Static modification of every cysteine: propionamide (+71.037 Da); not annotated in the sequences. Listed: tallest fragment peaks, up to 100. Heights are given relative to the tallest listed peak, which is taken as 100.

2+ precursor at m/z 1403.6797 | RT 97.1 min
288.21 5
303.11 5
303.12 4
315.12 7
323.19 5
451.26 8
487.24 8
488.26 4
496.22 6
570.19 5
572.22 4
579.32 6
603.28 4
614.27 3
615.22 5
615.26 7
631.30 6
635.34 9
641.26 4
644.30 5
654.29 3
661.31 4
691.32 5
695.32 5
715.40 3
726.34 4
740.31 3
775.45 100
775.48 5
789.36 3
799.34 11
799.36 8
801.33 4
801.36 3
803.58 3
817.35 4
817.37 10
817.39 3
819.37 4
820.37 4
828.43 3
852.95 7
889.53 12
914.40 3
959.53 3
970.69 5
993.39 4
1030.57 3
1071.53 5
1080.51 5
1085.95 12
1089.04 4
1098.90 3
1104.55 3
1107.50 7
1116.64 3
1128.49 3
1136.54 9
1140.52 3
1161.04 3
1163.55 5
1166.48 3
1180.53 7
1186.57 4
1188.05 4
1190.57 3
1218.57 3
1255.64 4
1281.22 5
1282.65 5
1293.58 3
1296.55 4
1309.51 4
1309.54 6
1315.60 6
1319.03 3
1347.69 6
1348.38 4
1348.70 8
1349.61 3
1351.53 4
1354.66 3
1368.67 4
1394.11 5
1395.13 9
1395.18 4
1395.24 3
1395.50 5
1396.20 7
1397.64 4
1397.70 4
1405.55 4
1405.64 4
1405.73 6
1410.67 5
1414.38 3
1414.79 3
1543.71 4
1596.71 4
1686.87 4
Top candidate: ACQLGSWPTDDLTGCDLIPVQYLR
Match probability: 90%
PTMs: only the fixed ones | Calculated mass: 2805.3466 Da | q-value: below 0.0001 | Precursor neutral mass: 2805.345 Da | Order taken from the database: A1-L4, G5-S6, P8-T13, G14-C15, D16-I18, P19-V20, Y22-R24
Fragment ions: {"y3": 451.26, "b4": 487.24, "y4": 579.32, "b6-17": 614.27, "b6": 631.30, "y6": 775.45, "b7-18": 799.36, "b7": 817.37, "y9": 1116.64, "y11": 1347.69, "y11 M+1": 1348.70, "prec-17^2": 1395.18}

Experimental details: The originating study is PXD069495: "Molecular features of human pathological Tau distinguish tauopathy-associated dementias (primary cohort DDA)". Taxonomy: Homo sapiens. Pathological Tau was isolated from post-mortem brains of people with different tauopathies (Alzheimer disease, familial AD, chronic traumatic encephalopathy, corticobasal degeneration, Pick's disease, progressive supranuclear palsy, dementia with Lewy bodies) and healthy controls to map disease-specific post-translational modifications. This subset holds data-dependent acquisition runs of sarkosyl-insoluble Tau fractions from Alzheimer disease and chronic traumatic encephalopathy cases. Conditions of this sample: material: cerebral cortex; clinical group: chronic traumatic encephalopathy; extract: sarkosyl-insoluble fraction. Digestion of the proteins employed trypsin. Analysis was carried out on timsTOF Pro.